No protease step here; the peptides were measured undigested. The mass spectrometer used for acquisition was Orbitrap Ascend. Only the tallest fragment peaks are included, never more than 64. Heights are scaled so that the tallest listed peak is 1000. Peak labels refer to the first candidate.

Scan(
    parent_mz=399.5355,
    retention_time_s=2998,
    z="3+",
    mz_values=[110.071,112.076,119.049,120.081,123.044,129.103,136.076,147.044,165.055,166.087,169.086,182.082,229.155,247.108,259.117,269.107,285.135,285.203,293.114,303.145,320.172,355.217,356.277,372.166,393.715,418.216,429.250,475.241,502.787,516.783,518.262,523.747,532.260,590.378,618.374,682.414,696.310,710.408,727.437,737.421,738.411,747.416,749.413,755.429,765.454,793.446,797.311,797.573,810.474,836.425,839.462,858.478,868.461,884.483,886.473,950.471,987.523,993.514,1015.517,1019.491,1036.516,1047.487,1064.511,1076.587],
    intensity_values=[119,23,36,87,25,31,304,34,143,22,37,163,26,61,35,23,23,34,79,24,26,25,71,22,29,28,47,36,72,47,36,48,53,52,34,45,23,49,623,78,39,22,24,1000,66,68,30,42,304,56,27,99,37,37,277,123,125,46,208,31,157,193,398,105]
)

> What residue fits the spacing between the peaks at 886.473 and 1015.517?
The two peaks differ by 129.044; this matches glutamate (E), residue mass 129.043.

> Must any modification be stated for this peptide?
No modification to report.

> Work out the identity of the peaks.
182.082 y1 +Y; 285.203 b2 +RK; 618.374 b5 +VSF; 755.429 b6 +H; 886.473 b7 +M; 1015.517 b8 +E; 293.114 y2-18; 737.421 b6-18; 738.411 b6-17; 868.461 b7-18; 356.277 a3; 590.378 a5; 727.437 a6; 858.478 a7; 987.523 a8; 269.107 internal HM; 285.135 internal FH; 372.166 internal SFH; 110.071 immonium H; 120.081 immonium F; 136.076 immonium Y

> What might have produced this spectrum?
#1 RKVSFHMEY: 99%

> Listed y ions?
y1.

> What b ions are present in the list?
b2, b5, b6, b7 and b8.